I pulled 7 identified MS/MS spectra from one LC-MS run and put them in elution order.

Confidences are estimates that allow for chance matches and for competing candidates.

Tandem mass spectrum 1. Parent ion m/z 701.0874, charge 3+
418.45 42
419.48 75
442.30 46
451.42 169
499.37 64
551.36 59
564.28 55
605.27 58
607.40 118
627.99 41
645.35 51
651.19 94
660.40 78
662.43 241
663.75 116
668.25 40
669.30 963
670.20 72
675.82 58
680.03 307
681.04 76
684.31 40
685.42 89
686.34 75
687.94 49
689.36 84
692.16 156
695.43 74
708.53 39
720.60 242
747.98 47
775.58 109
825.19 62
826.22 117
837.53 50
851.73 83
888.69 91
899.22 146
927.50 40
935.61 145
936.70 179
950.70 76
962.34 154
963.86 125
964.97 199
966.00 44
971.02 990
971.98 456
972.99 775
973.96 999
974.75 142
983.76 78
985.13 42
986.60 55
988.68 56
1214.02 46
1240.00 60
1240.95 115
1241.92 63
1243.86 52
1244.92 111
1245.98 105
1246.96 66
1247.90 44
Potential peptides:
* [TMTpro]-NQDLISENK[TMTpro]K[TMTpro]: 0.90
Mods: a TMTpro tag on the N-terminus, a TMTpro tag on K9 and a TMTpro tag on K10; Taxon: Homo sapiens; Order not shown by the fragments: Q2-D3, S6-K9
Matched peaks: b(1) = 419.48, y(1) = 451.42, y(5)^2 = 607.40, b(3)-17 = 645.35, b(3) = 662.43, y(7)^2 = 720.60, b(4) = 775.58, b(9)^2 = 826.22, b(5) = 888.69

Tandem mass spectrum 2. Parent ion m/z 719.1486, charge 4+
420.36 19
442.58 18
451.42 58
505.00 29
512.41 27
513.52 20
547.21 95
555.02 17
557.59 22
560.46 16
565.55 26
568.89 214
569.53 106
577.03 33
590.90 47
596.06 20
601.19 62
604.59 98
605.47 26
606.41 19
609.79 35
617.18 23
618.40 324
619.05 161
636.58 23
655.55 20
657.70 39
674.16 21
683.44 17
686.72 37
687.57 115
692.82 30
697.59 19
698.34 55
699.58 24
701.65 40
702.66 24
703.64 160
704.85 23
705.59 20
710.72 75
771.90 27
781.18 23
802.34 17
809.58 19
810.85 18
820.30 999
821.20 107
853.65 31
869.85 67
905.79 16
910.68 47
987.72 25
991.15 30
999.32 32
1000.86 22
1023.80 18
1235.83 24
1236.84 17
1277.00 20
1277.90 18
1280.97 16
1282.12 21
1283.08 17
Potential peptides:
* [TMTpro]-EHC[Carbamidomethyl]YNQVPVELSTEK[TMTpro]K[TMTpro]: 0.99
Mods: a TMTpro tag on the N-terminus, carbamidomethylation on C3, a TMTpro tag on K15 and a TMTpro tag on K16; Taxon: Homo sapiens; Order not shown by the fragments: E1-Q6, P8-K15
Matched peaks: y(1) = 451.42, y(9)^3 = 547.21, b(6)^2 = 568.89, b(7)^2 = 618.40, y(9)^2 = 820.30

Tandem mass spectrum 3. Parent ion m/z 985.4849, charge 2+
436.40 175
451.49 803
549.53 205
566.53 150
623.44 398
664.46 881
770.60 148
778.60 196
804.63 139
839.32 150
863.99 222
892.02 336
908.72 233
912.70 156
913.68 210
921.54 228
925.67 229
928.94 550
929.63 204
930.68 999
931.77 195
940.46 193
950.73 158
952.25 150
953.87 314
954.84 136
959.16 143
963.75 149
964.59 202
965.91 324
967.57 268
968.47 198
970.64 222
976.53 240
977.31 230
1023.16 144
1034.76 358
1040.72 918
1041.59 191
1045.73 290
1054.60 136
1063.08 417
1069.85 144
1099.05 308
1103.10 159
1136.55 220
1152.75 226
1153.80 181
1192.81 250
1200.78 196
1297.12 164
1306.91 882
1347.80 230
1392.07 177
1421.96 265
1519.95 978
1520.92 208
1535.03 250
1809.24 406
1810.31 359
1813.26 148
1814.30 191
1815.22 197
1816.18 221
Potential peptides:
* [TMTpro]-MLDNFDC[Carbamidomethyl]FGDK[TMTpro]: 0.99
Mods: a TMTpro tag on the N-terminus, carbamidomethylation on C7 and a TMTpro tag on K11; Taxon: Homo sapiens; Order not shown by the fragments: none
Matched peaks: b(1) = 436.40, y(1) = 451.49, b(2) = 549.53, y(2) = 566.53, y(3) = 623.44, b(3) = 664.46, y(4) = 770.60, b(4) = 778.60, b(5)-17 = 908.72, y(5)-18 = 912.70, y(5)-17 = 913.68, b(5) = 925.67, y(5) = 930.68, y(5)+i = 931.77, precursor-18^2 = 976.53, b(6) = 1040.72, b(6)+i = 1041.59, y(6) = 1045.73, y(7) = 1192.81, b(7) = 1200.78, y(8) = 1306.91, b(8) = 1347.80, y(9) = 1421.96, b(10) = 1519.95, b(10)+i = 1520.92, y(10) = 1535.03

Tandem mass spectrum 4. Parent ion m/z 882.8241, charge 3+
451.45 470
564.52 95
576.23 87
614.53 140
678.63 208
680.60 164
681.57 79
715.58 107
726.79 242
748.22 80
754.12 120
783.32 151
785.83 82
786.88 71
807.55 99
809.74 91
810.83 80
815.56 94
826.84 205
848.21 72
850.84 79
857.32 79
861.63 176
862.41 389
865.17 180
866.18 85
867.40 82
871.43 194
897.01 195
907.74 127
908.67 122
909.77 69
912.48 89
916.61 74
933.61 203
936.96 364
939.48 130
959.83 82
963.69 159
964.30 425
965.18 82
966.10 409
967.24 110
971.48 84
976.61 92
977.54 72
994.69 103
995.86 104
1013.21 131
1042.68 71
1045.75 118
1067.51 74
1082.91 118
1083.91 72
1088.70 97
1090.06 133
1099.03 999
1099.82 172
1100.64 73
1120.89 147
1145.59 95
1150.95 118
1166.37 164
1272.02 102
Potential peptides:
* [TMTpro]-YLVGGLSGVDEGLSSTENLK[TMTpro]: 0.99
Mods: a TMTpro tag on the N-terminus and a TMTpro tag on K20; Taxon: Homo sapiens; Order not shown by the fragments: Y1-V3, G4-L6, G8-V9, D10-G12, S15-T16
Matched peaks: y(1) = 451.45, y(2) = 564.52, y(3) = 678.63, b(3) = 680.60, b(3)+i = 681.57, b(12)^2 = 726.79, b(13)^2 = 783.32, y(4) = 807.55, b(14)^2 or y(13)^2 = 826.84, b(6) = 907.74, b(7) = 994.69, y(6) = 995.86, y(7) = 1082.91, y(7)+i = 1083.91, b(19)^2 = 1099.03, b(9) = 1150.95

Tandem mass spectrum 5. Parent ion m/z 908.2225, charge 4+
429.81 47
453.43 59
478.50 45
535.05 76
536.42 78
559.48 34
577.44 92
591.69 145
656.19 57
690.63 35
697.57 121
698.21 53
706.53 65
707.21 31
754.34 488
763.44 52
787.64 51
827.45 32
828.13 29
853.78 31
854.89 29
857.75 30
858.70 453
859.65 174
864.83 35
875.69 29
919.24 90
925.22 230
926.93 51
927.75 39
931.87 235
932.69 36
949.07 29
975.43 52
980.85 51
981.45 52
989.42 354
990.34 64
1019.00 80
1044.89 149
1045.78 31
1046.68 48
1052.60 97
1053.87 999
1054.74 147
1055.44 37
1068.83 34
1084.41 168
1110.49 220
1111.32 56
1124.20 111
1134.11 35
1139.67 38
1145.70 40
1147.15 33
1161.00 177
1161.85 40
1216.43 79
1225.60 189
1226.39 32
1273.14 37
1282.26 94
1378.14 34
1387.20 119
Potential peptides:
* [TMTpro]-GQSPLAPLLETLEDPSASHGGQTDAYLTLTSR: 0.90
Mods: a TMTpro tag on the N-terminus; Taxon: Homo sapiens; Order not shown by the fragments: G1-S3, P4-L5, P7-L8, P15-Y26, L27-R32
Matched peaks: y(5) or b(3) = 577.44, b(9)^2 = 591.69, y(6) = 690.63, b(5) = 787.64, b(6) = 858.70, b(6)+i = 859.65, y(26)^3 = 925.22, y(18)^2 = 931.87, y(19)^2 = 989.42, y(29)^3 = 1019.00, y(20)-18^2 or y(20)-17^2 = 1044.89, y(20)^2 = 1053.87, b(8) = 1068.83, y(21)^2 = 1110.49, y(22)^2 = 1161.00

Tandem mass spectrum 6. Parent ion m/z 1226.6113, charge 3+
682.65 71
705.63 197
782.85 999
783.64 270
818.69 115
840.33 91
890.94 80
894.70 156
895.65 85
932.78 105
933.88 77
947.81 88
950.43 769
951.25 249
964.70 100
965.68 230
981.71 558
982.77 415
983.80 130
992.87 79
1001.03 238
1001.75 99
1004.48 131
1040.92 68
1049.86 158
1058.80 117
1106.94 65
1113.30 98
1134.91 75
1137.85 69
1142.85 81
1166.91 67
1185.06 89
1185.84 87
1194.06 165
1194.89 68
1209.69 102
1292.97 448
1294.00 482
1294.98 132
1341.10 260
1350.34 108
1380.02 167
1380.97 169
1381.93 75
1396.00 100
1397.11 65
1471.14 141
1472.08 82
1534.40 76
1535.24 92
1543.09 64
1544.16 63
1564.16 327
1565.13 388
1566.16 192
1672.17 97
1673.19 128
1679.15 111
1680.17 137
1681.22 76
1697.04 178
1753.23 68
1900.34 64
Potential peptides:
* [TMTpro]-TSLVLNSDTC[Carbamidomethyl]FENLTDPSSPTISSYENLLR: 0.90
Mods: a TMTpro tag on the N-terminus and carbamidomethylation on C10; Taxon: Homo sapiens; Order not shown by the fragments: T1-V4, S7-D8, T9-C10, N13-L14, P17-S18, P20-I22, S24-R30
Matched peaks: b(4) = 705.63, y(14)^2 = 782.85, b(5) = 818.69, y(15)^2 = 840.33, y(16)^2 = 890.94, y(7) = 894.70, y(7)+i = 895.65, b(6) = 932.78, b(6)+i = 933.88, b(14)^2 = 950.43, y(8)-17 = 964.70, y(8) = 981.71, y(8)+i = 982.77, b(7)-18 = 1001.75, y(18)^2 = 1004.48, b(8) = 1134.91, b(19)-18^2 = 1185.06, b(19)^2 = 1194.06, y(11) or b(21)^2 = 1292.97, y(12) = 1380.02, y(12)+i = 1380.97, b(10) = 1396.00, b(10)+i = 1397.11, b(11) = 1543.09, b(11)+i = 1544.16, y(14) = 1564.16, y(14)+i = 1565.13, b(12) = 1672.17, y(15) = 1679.15, y(15)+i = 1680.17

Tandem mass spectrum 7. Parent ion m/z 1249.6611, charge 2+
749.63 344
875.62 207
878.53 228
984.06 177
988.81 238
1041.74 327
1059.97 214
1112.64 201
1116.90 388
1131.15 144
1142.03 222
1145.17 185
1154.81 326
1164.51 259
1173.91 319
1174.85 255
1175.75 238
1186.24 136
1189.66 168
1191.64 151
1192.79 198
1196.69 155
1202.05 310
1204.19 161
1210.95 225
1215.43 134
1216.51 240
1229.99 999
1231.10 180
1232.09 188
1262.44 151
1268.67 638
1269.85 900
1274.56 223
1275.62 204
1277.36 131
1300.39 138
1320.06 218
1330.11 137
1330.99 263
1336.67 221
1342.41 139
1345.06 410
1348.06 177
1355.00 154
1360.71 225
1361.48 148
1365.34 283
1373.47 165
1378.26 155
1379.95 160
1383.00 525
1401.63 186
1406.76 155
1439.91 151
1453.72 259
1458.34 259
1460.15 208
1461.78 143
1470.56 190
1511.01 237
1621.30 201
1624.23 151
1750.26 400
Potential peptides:
* [TMTpro]-EEADEYIDIGALNGIFVLGR: 0.90
Mods: a TMTpro tag on the N-terminus; Taxon: Homo sapiens; Order not shown by the fragments: E1-D4, L12-R20
Matched peaks: b(4) = 749.63, y(8) or y(16)^2 = 875.62, b(5) = 878.53, y(9) = 988.81, b(6) = 1041.74, y(10) = 1059.97, y(11) = 1116.90, b(7) = 1154.81, y(12) = 1229.99, y(12)+i = 1231.10, b(8) = 1269.85, y(13) = 1345.06, a(9) = 1355.00, b(9) = 1383.00, b(10) = 1439.91, b(11) = 1511.01, y(15) = 1621.30, y(16) = 1750.26

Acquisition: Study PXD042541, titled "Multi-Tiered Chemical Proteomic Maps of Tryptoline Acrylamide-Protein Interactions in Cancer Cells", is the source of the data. Sample origin: Homo sapiens. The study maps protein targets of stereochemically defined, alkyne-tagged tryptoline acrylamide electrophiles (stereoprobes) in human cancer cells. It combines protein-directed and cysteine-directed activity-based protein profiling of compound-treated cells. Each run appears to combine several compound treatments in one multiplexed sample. Conditions of this sample: strain: Ramos; material: cells. The proteins were cleaved with trypsin. The peptide ions were fragmented by CID. Fragment tolerance: 0.5 m/z.